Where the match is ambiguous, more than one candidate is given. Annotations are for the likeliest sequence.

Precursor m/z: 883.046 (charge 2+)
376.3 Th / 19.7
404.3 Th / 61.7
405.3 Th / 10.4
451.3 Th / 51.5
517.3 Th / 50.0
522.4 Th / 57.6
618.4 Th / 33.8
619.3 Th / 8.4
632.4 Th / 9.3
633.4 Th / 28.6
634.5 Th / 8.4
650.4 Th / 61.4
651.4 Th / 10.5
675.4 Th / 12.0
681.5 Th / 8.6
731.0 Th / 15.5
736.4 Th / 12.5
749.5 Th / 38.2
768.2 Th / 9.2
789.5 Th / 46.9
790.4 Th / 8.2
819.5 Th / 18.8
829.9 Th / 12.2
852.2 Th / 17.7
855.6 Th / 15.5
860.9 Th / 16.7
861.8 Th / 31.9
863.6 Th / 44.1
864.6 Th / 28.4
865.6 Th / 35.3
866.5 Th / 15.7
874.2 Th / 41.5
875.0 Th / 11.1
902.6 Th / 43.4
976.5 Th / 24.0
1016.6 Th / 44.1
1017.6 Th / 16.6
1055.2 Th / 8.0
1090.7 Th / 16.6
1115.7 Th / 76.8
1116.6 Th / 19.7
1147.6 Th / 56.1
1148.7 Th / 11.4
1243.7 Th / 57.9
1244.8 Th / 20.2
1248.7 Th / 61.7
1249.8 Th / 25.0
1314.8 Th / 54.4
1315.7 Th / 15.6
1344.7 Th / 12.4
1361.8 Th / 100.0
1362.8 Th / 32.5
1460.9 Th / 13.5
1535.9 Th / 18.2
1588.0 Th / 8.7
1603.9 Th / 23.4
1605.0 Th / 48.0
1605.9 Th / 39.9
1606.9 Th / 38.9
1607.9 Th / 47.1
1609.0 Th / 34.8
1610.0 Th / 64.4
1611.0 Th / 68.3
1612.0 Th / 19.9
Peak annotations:
376.3 → a1
404.3 → b1
405.3 → b1 13C
451.3 → y1
517.3 → b2
522.4 → y2
618.4 → b3
619.3 → b3 13C
632.4 → y3-H2O
633.4 → y3-NH3
634.5 → y3-NH3 13C
650.4 → y3
651.4 → y3 13C
675.4 → b4
681.5 → y10^2
749.5 → y4
789.5 → b5
790.4 → b5 13C
863.6 → y5
864.6 → y5 13C
874.2 → p-H2O^2
902.6 → b6
976.5 → y6
1016.6 → b7
1017.6 → b7 13C
1090.7 → y7
1115.7 → b8
1116.6 → b8 13C
1147.6 → y8
1148.7 → y8 13C
1243.7 → b9
1244.8 → b9 13C
1248.7 → y9
1249.8 → y9 13C
1314.8 → b10
1315.7 → b10 13C
1344.7 → y10-NH3
1361.8 → y10
1362.8 → y10 13C
Rank 1: [TMTpro]-VLTGNLNVQAK[TMTpro] - almost certain
Backbone bonds with an ion: 10 of 10 | From protein: BTB/POZ domain-containing protein 8 (BTBD8, Q5XKL5) | Protein positions: 695-705 | Species: Homo sapiens | Order taken from the database: none

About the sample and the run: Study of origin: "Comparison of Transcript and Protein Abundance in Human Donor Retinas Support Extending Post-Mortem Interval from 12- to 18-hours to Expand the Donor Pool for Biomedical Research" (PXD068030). The sample was taken from Homo sapiens. Digestion: trypsin. Tandem mass spectra were obtained on Orbitrap Eclipse by means of CID fragmentation. Low-resolution MS/MS; allow 0.5 m/z on fragment masses.